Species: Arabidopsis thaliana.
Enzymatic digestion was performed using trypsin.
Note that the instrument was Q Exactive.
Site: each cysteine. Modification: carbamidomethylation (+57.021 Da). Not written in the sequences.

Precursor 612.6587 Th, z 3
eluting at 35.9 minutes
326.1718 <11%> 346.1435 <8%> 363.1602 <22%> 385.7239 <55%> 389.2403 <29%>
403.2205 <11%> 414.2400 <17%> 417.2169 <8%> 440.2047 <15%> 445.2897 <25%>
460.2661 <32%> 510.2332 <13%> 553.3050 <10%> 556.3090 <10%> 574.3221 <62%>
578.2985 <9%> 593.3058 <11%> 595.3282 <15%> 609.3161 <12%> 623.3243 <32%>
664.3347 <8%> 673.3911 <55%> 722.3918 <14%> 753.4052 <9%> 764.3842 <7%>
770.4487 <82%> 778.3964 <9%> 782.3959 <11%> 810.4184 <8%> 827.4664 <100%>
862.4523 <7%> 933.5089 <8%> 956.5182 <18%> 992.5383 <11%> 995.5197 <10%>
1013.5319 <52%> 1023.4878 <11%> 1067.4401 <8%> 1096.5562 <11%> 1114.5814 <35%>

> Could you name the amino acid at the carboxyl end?
Lysine [K].

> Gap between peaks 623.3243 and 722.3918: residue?
Measured gap 99.0675 versus residue mass 99.0684: a match to valine (V).

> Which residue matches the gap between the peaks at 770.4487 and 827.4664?
Gap of 57.0177 observed, consistent with residue mass 57.0215 for glycine (G).

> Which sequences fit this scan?
FIQAYVTGEGPVENLAK
Confidence in the match: 0.99

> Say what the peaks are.
574.3221 (y5+); 673.3911 (y6+ +V); 770.4487 (y7+ +P); 385.7239 (y7++); 827.4664 (y8+ +G); 414.2400 (y8++); 956.5182 (y9+ +E); 1013.5319 (y10+ +G); 1114.5814 (y11+ +T); 623.3243 (b5+); 722.3918 (b6+ +V); 556.3090 (y5-H2O+); 995.5197 (y10-H2O+); 1096.5562 (y11-H2O+); 862.4523 (b8-H2O+); 595.3282 (a5+); 326.1718 (internal PVE); 553.3050 (internal PVENL)

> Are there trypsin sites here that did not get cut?
Missed cleavages: none.

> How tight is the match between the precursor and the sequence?
Calculated m/z 612.6561 implies an error of +4.2 ppm.

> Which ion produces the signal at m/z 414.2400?
Identity of m/z 414.2400: y8++ - the last 8 residues (GPVENLAK), charge 2+.

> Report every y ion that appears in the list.
y5, y6, y7, y8, y9, y10 and y11.